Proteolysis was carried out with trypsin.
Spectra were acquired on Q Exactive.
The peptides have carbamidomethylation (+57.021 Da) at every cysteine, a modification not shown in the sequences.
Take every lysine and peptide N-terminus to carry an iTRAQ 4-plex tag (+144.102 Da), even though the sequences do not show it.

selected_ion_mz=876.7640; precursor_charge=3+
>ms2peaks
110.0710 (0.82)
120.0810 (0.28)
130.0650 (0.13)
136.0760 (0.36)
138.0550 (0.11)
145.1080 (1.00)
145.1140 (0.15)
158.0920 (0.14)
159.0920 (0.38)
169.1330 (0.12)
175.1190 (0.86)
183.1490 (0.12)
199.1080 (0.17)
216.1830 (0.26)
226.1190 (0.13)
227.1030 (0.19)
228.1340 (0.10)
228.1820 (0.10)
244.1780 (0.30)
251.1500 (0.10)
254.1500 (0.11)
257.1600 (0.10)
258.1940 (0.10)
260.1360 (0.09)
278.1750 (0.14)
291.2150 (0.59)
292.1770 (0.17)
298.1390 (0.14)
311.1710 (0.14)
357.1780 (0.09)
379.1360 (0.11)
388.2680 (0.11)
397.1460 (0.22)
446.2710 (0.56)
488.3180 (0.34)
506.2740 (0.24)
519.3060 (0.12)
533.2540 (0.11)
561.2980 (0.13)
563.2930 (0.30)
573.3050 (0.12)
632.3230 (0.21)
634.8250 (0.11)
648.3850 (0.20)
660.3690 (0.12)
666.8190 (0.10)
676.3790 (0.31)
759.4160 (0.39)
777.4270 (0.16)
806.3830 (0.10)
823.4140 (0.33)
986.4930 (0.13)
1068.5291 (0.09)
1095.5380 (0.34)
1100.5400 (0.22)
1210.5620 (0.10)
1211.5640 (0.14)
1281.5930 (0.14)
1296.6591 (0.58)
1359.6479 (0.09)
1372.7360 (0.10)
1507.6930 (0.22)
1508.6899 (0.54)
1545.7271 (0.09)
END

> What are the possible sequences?
FVDGLM(+15.99)IHSGDPVNYYVDTAVR (prob. 0.99)

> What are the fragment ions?
145.1080,tag ion
175.1190,y1
110.0710,imm. H
1296.6591,y11
446.2710,y4
759.4160,b6-CH4SO
136.0760,imm. Y
823.4140,b6
676.3790,b5
563.2930,b4
120.0810,imm. F
506.2740,b3
397.1460,internal-HSGD
1100.5400,y9
648.3850,a5
292.1770,b1
311.1710,internal-PVN
158.0920,y1-NH3
986.4930,y8
561.2980,y5
660.3690,y6
666.8190,b11^2+
257.1600,y2-NH3

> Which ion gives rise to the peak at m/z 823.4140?
The ion b6 gives the peak at m/z 823.4140; it corresponds to the first 6 residues (FVDGLM), charge 1+.

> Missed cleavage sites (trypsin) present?
No missed sites.

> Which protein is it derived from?
Small ribosomal subunit protein uS3 (Rps3, P62908), residues 152 to 173.

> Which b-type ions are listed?
b1, b3, b4, b5, b6 and b11.